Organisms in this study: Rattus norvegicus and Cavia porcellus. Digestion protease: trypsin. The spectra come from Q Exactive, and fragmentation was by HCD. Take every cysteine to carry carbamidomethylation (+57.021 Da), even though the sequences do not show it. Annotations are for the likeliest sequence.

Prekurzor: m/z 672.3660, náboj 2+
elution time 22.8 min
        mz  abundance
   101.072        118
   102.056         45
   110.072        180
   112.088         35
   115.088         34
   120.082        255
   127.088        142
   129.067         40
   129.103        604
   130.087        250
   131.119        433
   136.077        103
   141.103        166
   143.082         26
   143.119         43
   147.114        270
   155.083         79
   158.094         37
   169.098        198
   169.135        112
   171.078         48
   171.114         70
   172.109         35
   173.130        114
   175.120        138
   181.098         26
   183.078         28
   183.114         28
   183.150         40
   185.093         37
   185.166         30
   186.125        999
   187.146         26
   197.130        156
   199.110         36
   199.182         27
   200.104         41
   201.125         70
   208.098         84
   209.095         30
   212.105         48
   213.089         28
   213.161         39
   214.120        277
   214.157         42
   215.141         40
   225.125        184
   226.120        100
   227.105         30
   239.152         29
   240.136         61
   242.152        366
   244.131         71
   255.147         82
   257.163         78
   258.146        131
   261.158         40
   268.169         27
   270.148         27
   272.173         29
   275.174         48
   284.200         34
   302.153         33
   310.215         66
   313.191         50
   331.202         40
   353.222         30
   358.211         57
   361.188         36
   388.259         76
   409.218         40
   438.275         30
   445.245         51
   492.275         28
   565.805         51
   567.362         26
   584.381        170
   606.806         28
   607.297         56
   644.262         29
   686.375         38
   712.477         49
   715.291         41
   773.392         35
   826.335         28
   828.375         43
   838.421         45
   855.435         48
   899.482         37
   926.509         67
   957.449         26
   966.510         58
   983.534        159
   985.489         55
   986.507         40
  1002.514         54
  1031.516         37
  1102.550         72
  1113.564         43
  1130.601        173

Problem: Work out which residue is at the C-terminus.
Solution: It is lysine (K).

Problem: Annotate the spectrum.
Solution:
147.114: y1 +K
261.158: y2 +N
358.211: y3 +P
445.245: y4 +S
926.509: y8
983.534: y9 +G
492.275: y9²⁺
1130.601: y10 +F
565.805: y10²⁺
214.120: b2 +NV
361.188: b3 +F
899.482: b8
986.507: b9 +S
129.103: y1-H2O
130.087: y1-NH3
244.131: y2-NH3
966.510: y9-NH3
1113.564: y10-NH3
186.125: a2
268.169: int(GPI)
302.153: int(FGP)
112.088: Imm-R-NH3
120.082: Imm-F

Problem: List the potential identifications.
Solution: NVFGPIRDSPNK, 0.99

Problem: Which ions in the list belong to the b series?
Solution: b2, b3, b8 and b9.

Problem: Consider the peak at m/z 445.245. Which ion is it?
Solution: It is y4 at m/z 445.245: the last 4 residues (SPNK), charge 1+.

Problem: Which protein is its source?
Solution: Cochlin (Coch, A0ABK0LJ20, Rattus norvegicus), residues 481 to 492.

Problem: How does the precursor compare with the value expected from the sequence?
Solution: Compared with the calculated m/z (672.3570), the error amounts to +13.5 ppm.